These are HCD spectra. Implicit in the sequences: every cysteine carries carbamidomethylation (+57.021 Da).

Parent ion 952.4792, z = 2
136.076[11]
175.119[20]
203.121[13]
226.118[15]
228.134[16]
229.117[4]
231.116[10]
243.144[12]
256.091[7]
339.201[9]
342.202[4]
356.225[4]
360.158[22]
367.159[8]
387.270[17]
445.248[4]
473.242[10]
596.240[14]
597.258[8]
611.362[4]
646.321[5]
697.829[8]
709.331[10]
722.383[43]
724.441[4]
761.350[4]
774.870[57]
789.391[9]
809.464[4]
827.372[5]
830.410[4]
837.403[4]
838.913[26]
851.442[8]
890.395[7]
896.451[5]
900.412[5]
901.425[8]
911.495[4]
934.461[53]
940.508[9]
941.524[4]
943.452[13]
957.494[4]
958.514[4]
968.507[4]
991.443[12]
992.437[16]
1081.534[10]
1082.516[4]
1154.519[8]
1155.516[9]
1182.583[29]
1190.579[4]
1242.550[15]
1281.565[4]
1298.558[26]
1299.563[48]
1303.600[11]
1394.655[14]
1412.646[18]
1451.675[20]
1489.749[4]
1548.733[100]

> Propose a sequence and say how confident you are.
INKPGPDTFPDYGDVLR - 99%

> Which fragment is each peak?
1548.733 → y14
774.870 → y14(2+)
934.461 → y8
722.383 → b7
1182.583 → b11
838.913 → y15(2+)
175.119 → y1
1451.675 → y13
387.270 → y3
228.134 → b2
1394.655 → y12
243.144 → internal NK
136.076 → imm Y
1081.534 → y9
339.201 → b3-17
367.159 → internal PGPD
697.829 → y12(2+)
837.403 → y7
830.410 → y15-17(2+)
356.225 → b3

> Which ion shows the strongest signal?
At m/z 1548.733 the ion is y14, which denotes the last 14 residues (PGPDTFPDYGDVLR), charge 1+.